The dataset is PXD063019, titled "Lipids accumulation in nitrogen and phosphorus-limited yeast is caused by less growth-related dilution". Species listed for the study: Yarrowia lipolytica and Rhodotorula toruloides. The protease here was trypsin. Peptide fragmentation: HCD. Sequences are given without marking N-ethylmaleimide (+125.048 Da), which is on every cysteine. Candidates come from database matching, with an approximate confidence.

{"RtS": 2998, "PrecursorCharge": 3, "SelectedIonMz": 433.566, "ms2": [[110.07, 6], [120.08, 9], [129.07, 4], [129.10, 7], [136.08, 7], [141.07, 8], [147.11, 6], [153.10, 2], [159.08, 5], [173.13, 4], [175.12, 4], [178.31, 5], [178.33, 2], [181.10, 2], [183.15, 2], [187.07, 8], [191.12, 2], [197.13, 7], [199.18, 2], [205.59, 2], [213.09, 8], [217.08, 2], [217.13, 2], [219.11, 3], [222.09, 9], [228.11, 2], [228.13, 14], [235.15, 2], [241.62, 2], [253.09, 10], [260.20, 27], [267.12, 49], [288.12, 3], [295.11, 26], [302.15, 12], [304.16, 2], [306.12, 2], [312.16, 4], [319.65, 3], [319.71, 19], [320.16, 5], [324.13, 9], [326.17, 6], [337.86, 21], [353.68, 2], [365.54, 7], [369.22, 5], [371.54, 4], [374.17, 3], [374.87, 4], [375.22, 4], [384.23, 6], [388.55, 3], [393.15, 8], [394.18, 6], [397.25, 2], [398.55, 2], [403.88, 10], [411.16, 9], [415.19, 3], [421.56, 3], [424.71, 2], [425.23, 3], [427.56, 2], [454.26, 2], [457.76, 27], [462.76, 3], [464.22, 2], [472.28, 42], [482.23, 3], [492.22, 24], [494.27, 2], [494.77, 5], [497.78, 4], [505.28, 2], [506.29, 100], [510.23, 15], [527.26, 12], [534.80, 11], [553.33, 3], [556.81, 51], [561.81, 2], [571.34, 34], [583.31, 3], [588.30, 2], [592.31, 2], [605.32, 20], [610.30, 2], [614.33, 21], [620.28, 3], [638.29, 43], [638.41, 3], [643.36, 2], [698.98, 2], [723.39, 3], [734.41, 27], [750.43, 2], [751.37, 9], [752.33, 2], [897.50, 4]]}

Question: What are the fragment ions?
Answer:
m/z 120.08: imm F
m/z 159.08: a2
m/z 175.12: y1
m/z 187.07: b2
m/z 288.12: b3
m/z 319.71: y5 2+
m/z 337.86: y8 3+
m/z 369.22: y3
m/z 371.54: y9 3+
m/z 374.17: int(PFE)
m/z 375.22: y6-H2O 2+
m/z 384.23: y6 2+
m/z 427.56: parent-H2O 3+
m/z 457.76: y7 2+
m/z 497.78: y8-NH3 2+
m/z 506.29: y8 2+
m/z 556.81: y9 2+
m/z 605.32: y10-H2O 2+
m/z 614.33: y10 2+
m/z 638.41: y5
m/z 643.36: int(PFEIR)
m/z 750.43: y6-NH3
m/z 897.50: y7-NH3

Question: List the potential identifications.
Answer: ADTPFEIRPPR 99%